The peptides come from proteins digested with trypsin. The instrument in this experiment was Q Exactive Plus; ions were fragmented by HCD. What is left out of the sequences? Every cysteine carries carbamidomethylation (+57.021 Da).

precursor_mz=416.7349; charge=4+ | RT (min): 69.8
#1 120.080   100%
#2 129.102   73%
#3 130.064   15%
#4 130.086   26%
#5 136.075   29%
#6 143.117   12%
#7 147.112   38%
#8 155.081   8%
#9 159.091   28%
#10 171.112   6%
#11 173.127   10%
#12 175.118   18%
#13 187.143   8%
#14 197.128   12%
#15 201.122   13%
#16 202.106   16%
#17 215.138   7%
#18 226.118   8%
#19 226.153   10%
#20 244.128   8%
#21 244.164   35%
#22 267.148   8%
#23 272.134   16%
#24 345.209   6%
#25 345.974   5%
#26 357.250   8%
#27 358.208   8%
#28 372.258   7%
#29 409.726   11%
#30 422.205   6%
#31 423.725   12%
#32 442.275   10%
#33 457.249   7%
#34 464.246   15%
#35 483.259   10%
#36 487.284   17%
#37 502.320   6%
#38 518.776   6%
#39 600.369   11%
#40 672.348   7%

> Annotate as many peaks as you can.
147.11 y1
244.16 y2
372.26 y3
487.28 y4
600.37 y5
272.13 b2
457.25 b4
423.73 b7 2+
129.10 y1-H2O
130.09 y1-NH3
226.15 y2-H2O
244.13 int DK
120.08 imm(F)

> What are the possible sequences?
1. RN[Deamidated]GKIEFFALDKPK, 98%

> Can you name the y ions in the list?
y1, y2, y3, y4 and y5.